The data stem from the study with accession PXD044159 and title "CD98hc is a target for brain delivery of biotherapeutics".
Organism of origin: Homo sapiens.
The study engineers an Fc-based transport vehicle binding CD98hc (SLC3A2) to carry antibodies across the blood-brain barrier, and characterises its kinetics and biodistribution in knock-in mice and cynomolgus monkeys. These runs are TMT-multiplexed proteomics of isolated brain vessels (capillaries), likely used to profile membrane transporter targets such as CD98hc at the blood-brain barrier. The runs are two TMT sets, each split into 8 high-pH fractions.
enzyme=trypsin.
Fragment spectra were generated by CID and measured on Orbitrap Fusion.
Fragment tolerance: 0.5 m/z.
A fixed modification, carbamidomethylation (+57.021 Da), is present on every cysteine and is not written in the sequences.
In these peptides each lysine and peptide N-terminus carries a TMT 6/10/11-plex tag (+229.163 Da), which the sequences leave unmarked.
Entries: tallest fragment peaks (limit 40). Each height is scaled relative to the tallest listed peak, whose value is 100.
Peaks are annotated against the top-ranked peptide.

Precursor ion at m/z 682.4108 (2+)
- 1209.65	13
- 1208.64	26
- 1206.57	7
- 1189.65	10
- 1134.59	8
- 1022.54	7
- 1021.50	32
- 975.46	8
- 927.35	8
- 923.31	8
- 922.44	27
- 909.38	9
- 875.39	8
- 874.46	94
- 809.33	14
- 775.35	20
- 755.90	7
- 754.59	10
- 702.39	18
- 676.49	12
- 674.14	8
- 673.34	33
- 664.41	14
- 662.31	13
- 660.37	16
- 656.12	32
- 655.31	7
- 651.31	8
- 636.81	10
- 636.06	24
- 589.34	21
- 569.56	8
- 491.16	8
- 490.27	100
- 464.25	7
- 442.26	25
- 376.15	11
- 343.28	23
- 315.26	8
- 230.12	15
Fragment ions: 490.27 -> y4, 662.31 -> y6 +GD, 775.35 -> y7 +I, 922.44 -> y8 +F, 1021.50 -> y9 +V, 343.28 -> b1 +L, 442.26 -> b2 +V, 589.34 -> b3 +F, 702.39 -> b4 +I, 874.46 -> b6 +GD, 975.46 -> b7 +T, 1189.65 -> b9 +LT, 315.26 -> a1, 673.34 -> parent-18^2, 491.16 -> y4+i, 875.39 -> b6+i, 923.31 -> y8+i, 1022.54 -> y9+i
Assignment: LVFIGDTLTR
Match probability: 99%
PTMs: only the fixed ones
Formula: C60[13C]4H107N14[15N]O17
Monoisotopic mass: 1362.8074 Da
Precursor error: -0.3 ppm
Intensity explained: 63%
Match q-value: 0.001
Source protein: Enhancer of filamentation 1 (NEDD9, Q14511)
Protein's organism: Homo sapiens
Neutral mass: 1362.807 Da
Residues the ladder does not order: G5-D6, L8-T9